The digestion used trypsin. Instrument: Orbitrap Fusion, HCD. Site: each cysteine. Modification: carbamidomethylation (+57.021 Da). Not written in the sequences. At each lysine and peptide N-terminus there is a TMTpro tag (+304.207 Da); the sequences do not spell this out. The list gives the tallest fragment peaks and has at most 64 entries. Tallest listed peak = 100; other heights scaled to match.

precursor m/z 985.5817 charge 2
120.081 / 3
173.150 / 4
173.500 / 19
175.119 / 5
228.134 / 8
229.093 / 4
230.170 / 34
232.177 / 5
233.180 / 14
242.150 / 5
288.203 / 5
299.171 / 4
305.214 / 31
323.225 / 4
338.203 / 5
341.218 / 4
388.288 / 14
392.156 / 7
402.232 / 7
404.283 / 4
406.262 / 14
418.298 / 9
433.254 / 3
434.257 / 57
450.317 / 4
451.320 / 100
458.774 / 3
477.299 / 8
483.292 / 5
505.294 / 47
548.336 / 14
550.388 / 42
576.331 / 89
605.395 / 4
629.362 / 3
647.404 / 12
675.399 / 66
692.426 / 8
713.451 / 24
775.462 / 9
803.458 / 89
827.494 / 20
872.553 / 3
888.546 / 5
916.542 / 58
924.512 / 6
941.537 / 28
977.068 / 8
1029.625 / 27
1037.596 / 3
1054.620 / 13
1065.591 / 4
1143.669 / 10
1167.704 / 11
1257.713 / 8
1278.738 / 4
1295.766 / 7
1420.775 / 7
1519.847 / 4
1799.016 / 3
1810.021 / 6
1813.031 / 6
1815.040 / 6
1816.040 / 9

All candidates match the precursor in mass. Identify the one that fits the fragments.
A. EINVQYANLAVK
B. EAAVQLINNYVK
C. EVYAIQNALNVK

Option: B; peptide: EAAVQLINNYVK.

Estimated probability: 99%
Explained peaks:
VQ internal 228.13
NN internal 229.09
QL internal 242.15
AVQ internal 299.17
whole tag 305.21
VQL internal 341.22
NNY internal 392.16
a1 406.26
b1 434.26
y1 451.32
a2 477.30
b2 505.29
a3 548.34
y2 550.39
b3 576.33
a4 647.40
b4 675.40
y3 713.45
a5 775.46
b5 803.46
y4 827.49
a6 888.55
b6 916.54
y5-NH3 924.51
y5 941.54
precursor-NH3++ 977.07
b7 1029.63
y6-NH3 1037.60
y6 1054.62
b8 1143.67
y7 1167.70
b9 1257.71
y8-NH3 1278.74
y8 1295.77
b10 1420.78
b11 1519.85